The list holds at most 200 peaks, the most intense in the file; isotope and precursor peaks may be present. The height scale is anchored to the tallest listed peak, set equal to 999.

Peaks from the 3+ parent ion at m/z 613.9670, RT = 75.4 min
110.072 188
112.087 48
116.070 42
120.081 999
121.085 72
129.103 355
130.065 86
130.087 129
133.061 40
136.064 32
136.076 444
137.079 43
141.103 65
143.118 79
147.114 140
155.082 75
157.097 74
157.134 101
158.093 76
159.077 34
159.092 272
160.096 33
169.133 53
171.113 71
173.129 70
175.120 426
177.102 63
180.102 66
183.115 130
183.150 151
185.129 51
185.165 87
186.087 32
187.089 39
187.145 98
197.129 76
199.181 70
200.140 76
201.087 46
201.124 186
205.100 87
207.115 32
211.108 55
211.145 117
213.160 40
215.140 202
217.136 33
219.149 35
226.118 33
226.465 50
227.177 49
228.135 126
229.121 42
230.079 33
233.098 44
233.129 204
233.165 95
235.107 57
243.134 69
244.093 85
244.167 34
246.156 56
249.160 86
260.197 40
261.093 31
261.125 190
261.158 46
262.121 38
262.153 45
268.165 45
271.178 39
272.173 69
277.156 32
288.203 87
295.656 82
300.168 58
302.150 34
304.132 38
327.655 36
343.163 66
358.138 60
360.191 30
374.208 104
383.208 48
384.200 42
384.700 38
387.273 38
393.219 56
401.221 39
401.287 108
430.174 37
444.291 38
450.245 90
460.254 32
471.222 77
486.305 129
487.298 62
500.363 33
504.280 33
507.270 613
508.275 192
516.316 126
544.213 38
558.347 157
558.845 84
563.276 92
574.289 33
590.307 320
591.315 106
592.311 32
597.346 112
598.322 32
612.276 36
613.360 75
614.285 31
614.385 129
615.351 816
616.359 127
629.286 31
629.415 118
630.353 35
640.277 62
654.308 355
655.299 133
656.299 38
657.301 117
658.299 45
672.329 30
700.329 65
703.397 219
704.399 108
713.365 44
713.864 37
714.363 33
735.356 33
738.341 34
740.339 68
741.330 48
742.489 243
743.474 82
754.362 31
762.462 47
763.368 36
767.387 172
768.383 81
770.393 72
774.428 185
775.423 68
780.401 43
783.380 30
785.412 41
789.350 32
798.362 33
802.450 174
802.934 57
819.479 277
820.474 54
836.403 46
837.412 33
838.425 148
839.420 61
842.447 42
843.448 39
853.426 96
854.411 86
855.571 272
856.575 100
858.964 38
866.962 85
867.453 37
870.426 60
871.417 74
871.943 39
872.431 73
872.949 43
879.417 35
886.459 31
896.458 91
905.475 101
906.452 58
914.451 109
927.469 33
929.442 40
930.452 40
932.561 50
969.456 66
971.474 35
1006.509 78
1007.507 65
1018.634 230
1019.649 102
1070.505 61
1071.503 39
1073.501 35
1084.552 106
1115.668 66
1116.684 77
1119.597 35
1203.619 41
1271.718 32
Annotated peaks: 112.087 imm(R-NH3), 120.081 imm(F), 121.085 imm(F) iso1, 158.093 y1-NH3, 159.092 imm(W), 160.096 imm(W) iso1, 175.120 y1, 200.140 a2, 211.108 b2-NH3, 228.135 b2, 246.156 y2, 262.121 GGF internal, 295.656 y6-CH4SO^2+, 304.132 TMA internal, 327.655 y6^2+, 343.163 b3, 358.138 NDQ internal, 383.208 WLT-H2O internal, 384.200 y7^2+, 384.700 y7^2+ iso1, 393.219 y3, 401.221 WLT internal, 430.174 DQW internal, 450.245 y4, 471.222 b4, 507.270 y5, 508.275 y5 iso1, 544.213 NDQW internal, 590.307 y6-CH4SO, 591.315 y6-CH4SO iso1, 640.277 b5-NH3, 654.308 y6, 657.301 b5, 658.299 b5 iso1, 767.387 y7, 768.383 y7 iso1, 770.393 b6, 774.428 y8-CH4SO, 798.362 y14-NH3^2+, 838.425 y8, 853.426 b7-H2O, 854.411 b7-NH3, 871.417 b7, 969.456 y9, 1070.505 y10, 1071.503 y10 iso1, 1073.501 b9, 1119.597 y11-CH4SO
Peptide: LNDQWLTMALM(ox)GGFAR
How sure: 99%
Alternative assignments: -
PTMs: oxidation on M11; Chemical formula: C81H126N22O23S2; Bonds covered: 14 of 15; Order not fixed by the main ion series: L1-N2

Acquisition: The proteins underwent trypsin digestion. Fragmentation was carried out by HCD.